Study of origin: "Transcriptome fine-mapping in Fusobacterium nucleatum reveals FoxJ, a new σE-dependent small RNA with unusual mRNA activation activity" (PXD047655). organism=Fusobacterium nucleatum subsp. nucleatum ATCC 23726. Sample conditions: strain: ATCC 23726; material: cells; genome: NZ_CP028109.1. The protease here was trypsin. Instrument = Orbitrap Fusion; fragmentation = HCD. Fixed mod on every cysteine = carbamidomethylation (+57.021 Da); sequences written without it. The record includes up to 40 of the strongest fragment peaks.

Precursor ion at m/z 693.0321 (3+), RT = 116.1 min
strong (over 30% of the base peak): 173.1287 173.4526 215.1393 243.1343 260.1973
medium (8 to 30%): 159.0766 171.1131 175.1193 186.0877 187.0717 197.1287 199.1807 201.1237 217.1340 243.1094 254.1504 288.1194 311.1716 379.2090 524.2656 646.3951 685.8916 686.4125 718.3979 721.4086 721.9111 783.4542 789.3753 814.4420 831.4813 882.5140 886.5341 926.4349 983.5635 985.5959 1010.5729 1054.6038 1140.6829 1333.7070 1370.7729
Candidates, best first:
1. IGQGIEFDYATVHAIMAIK | 90%
Modified residues: none
Calculated monoisotopic mass: 2076.0714 Da
Intensity explained: 16%
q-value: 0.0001
Protein's organism: Fusobacterium nucleatum
Observed mass: 2076.074 Da
Fragment matches: b2 at 171.1131 | y2 at 260.1973 | y6 at 646.3951 | y7 at 783.4542 | y8 at 882.5140 | y9 at 983.5635 | y10 at 1054.6038